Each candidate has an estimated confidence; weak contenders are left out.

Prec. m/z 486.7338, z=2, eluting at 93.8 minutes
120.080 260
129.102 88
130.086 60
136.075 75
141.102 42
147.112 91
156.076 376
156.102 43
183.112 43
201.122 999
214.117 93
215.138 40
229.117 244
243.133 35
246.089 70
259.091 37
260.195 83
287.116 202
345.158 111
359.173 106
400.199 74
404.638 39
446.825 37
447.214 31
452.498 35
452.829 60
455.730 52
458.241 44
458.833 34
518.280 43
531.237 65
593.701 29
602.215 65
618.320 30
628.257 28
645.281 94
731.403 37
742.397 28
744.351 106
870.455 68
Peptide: DIVNMLMH
Probability: 99%
Chemical formula: C41H69N11O12S2; Theoretical neutral mass: 971.4569 Da; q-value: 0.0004; Observed mass: 971.453 Da; Order not fixed by the main ion series: D1-I2
Peak identities: 156.076 = y1, 287.116 = y2, 400.199 = y3, 531.237 = y4, 645.281 = y5, 744.351 = y6, 229.117 = b2, 628.257 = y5-NH3, 201.122 = a2, 214.117 = int VN, 246.089 = int NM, 345.158 = int VNM, 359.173 = int NML, 458.241 = int IVNM

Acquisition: Material from Mus musculus was analysed. Conditions of this sample: strain: C57BL/6J; material: quadriceps muscle; extract: multiplexed kinase inhibitor bead enrichment. Enzymatic digestion was performed using trypsin. Spectra from Q Exactive HF, fragmentation method HCD.